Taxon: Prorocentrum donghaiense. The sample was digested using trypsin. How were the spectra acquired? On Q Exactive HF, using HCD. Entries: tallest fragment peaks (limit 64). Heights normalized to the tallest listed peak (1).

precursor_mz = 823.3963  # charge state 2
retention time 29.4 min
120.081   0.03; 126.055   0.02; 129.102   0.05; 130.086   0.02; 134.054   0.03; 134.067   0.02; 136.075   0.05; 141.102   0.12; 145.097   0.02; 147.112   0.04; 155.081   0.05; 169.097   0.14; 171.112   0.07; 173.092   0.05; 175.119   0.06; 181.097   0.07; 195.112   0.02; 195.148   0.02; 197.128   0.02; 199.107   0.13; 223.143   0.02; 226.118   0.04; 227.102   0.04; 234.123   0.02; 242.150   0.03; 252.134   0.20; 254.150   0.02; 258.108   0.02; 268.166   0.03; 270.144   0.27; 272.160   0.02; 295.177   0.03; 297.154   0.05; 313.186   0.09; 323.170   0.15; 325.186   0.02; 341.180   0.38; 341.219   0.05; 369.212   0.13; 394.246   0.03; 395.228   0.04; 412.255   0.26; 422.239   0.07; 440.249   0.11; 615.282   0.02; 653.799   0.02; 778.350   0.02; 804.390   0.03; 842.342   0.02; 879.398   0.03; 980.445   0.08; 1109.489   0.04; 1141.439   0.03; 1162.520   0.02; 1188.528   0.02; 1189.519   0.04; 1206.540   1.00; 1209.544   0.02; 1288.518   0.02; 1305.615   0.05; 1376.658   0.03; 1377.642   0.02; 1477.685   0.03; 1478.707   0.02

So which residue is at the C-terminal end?
Arginine, written R.

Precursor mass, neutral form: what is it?
1644.778 Da [(m/z − 1.00728) × 2].

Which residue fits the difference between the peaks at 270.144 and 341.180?
The gap comes to 71.036. The residue that fits is alanine (A), residue mass 71.037.

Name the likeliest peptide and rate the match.
APTAVPETTYYNYR (confidence 99%)

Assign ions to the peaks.
* 136.075 = Imm-Y
* 141.102 = a(2)
* 145.097 = internal-TA-CO
* 155.081 = internal-TA-H2O
* 169.097 = b(2)
* 171.112 = internal-AV
* 173.092 = internal-TA
* 175.119 = y(1)
* 181.097 = internal-PT-H2O
* 197.128 = internal-VP
* 199.107 = internal-PT
* 227.102 = internal-PE
* 242.150 = a(3)
* 252.134 = b(3)-H2O
* 254.150 = internal-TAV-H2O
* 268.166 = internal-AVP
* 270.144 = b(3)
* 272.160 = internal-TAV
* 313.186 = a(4)
* 323.170 = b(4)-H2O
* 341.180 = b(4)
* 369.212 = internal-PTAV
* 412.255 = a(5)
* 422.239 = b(5)-H2O
* 440.249 = b(5)
* 615.282 = y(4)
* 778.350 = y(5)
* 879.398 = y(6)
* 980.445 = y(7)
* 1109.489 = y(8)
* 1188.528 = y(9)-H2O
* 1189.519 = y(9)-NH3
* 1206.540 = y(9)
* 1305.615 = y(10)
* 1477.685 = y(12)